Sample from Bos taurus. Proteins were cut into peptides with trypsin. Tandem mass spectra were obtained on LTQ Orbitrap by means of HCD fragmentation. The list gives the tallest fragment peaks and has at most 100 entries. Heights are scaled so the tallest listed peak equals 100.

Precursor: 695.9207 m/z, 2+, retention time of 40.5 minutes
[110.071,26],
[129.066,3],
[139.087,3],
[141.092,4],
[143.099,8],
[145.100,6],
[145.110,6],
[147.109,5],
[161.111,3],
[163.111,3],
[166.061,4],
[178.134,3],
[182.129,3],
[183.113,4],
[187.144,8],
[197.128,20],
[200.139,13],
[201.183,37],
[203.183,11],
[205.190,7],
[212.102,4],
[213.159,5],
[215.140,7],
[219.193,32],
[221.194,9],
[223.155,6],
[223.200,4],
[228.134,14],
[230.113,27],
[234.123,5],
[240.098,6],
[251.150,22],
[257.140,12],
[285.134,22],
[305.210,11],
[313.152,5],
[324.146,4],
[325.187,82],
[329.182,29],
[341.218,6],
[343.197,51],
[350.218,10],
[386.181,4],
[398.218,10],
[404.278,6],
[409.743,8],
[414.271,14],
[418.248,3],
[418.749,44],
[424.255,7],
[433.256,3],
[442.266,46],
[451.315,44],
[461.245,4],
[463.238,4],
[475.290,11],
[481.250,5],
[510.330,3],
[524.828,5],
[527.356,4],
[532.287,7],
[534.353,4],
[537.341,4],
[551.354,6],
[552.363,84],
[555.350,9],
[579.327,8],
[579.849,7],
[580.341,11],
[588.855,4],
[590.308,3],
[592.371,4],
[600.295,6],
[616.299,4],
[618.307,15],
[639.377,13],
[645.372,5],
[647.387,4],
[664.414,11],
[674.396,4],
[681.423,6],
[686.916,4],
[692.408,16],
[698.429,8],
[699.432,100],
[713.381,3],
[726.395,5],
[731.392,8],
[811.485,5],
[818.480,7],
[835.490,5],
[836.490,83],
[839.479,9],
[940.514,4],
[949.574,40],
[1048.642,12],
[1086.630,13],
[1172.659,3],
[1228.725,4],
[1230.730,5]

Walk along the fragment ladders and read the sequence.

Precursor at m/z 695.9207 and 2+, hence neutral mass 1389.827 Da.

y-ion series, C-terminus onward, starting at 19.018 (water plus a proton):
y1 451.315: +432.297 = K(+304.21)
y2 552.363: +101.048 = T
y3 699.432: +147.069 = F
y4 836.490: +137.058 = H
y5 949.574: +113.084 = L/I
y6 1048.642: +99.068 = V
The whole peptide (MH+) lies 342.19 above the last y ion, matching perhaps R + W (order unknown)

Start at 1.007 (a proton) and follow the b series from the N-terminus:
b2 215.140: +214.133 = perhaps L/I + T (order unknown)
b3 343.197: +128.057 = Q
b4 442.266: +99.069 = V
b5 555.350: +113.084 = L/I
b6 692.408: +137.058 = H
b7 839.479: +147.071 = F
b8 940.514: +101.035 = T
From the final b ion to the whole peptide (MH+ minus water): 432.31 = K(+304.21)

Reading, N- to C-terminus: [gap 214.133]QVLHFTK(+304.21) (unresolved stretches are given as masses). L = Leu or Ile.

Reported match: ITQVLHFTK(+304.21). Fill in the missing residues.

214.133 = IT (calculated 214.132)
The whole peptide comes to 1389.829 Da, against 1389.827 measured.

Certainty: 99%
Assigned peaks: 451.315: y1, 552.363: y2, 699.432: y3, 836.490: y4, 418.749: y4++, 949.574: y5, 475.290: y5++, 1048.642: y6, 524.828: y6++, 588.855: y7++, 639.377: y8++, 215.140: b2, 343.197: b3, 442.266: b4, 555.350: b5, 692.408: b6, 839.479: b7, 940.514: b8, 534.353: y2-H2O, 681.423: y3-H2O, 818.480: y4-H2O, 409.743: y4-H2O++, 579.849: y7-H2O++, 580.341: y7-NH3++, 197.128: b2-H2O, 325.187: b3-H2O, 424.255: b4-H2O, 537.341: b5-H2O, 674.396: b6-H2O, 187.144: a2, 414.271: a4, 527.356: a5, 664.414: a6, 811.485: a7, 686.916: parent-H2O++, 200.139: internal QV-CO, 212.102: internal TQ-H2O, 213.159: internal VL, 223.155: internal LH-CO, 228.134: internal QV, 230.113: internal TQ, 251.150: internal LH, 257.140: internal HF-CO, 285.134: internal HF, 329.182: internal TQV, 341.218: internal QVL, 350.218: internal VLH, 386.181: internal HFT, 398.218: internal LHF, 110.071: imm H, 305.210: cleaved tag